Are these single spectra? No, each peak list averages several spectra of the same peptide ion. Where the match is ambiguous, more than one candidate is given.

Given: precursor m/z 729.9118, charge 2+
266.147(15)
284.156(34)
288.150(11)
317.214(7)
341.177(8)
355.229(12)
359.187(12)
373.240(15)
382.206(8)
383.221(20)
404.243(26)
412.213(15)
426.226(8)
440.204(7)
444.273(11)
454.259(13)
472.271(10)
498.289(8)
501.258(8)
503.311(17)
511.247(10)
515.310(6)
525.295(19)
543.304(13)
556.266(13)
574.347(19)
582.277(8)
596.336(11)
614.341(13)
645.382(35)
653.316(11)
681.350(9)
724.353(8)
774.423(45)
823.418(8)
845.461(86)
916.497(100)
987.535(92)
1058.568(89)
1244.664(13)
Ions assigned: 317.214 = y3, 404.243 = y4, 503.311 = y5, 574.347 = y6, 645.382 = y7, 774.423 = y8, 845.461 = y9, 916.497 = y10, 987.535 = y11, 1058.568 = y12, 1244.664 = y14, 472.271 = b5, 543.304 = b6, 614.341 = b7, 284.156 = b3-H2O, 383.221 = b4-H2O, 454.259 = b5-H2O, 525.295 = b6-H2O, 596.336 = b7-H2O, 444.273 = a5, 515.310 = a6, 288.150 = internal TSV, 359.187 = internal TSVA
Peptide candidates:
1. LTSVAAAAEAAVSVAK, probability 99%
Chemical formula: C63H111N17O22 | Bonds covered: 11 of 15

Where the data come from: organism=Zea mays. The method of fragmentation was CID.